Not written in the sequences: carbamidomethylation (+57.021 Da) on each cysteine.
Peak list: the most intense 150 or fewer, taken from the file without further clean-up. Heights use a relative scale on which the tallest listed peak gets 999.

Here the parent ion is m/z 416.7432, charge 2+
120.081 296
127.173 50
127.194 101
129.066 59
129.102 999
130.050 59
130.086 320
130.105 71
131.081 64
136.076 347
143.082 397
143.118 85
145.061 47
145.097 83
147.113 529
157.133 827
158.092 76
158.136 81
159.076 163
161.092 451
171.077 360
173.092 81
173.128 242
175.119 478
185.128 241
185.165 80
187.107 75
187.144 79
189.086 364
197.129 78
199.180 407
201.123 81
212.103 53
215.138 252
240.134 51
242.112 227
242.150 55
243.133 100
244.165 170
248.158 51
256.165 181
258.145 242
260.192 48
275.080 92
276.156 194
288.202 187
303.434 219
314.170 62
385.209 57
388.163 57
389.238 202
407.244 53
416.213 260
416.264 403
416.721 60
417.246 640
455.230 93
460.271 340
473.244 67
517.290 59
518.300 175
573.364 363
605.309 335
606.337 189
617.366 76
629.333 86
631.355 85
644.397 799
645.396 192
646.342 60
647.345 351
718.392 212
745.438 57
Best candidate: STALALEK (confidence 99%)
Formula: C36H65N9O13 | Calculated mass: 831.4702 Da | Backbone bonds with an ion: 7 of 7 | Order not shown by the fragments: none
Explained peaks:
ion	m/z
y1-H2O+	129.102
y6+	644.397
y1+	147.113
a2+	161.092
b2+	189.086
y5+	573.364
b2-H2O+	171.077
y4+	460.271
y1-NH3+	130.086
y2-H2O+	258.145
b3-H2O+	242.112
y3+	389.238
y2+	276.156
y6+ isotope	645.396
internal-ALA	256.165
y1-H2O+ isotope	130.105
internal-ALE	314.170
y7+	745.438

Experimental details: Proteins were digested with trypsin. The experiment used HCD for fragmentation.